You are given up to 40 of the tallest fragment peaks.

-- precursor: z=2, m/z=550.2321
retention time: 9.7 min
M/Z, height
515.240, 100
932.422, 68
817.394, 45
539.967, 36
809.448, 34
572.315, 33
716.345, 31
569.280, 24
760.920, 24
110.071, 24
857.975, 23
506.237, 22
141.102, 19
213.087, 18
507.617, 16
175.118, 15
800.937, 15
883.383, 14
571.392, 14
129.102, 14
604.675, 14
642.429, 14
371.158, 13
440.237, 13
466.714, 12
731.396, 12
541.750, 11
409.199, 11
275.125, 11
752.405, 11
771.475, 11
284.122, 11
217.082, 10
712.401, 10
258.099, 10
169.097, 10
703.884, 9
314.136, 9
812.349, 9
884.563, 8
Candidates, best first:
1) TDAGMMDCKK [toss-up]
Assignments:
- y1-H2O, 129.102
- b2, 217.082
- y7, 812.349
- y8, 883.383
Probable co-eluting peptide: APDTFEQHR (2+), giving b2 169.097, y1 175.118, b3 284.122, y3 440.237, y4 569.280, y5 716.345, y6 817.394, y7 932.422

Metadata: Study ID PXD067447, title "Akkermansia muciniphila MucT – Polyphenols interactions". Sampled organism(s): Akkermansia muciniphila ATCC BAA-835. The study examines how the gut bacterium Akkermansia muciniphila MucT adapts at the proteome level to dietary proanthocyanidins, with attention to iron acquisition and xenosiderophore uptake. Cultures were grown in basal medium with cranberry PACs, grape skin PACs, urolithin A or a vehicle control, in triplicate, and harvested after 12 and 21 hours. Sample conditions: strain: MucT (ATCC BAA-835); material: cells; medium: basal medium; treatment: vehicle control; time: 21 h. Peptides were produced with trypsin as the protease. The measurements used Orbitrap Exploris 480 as the mass spectrometer and HCD for fragmentation.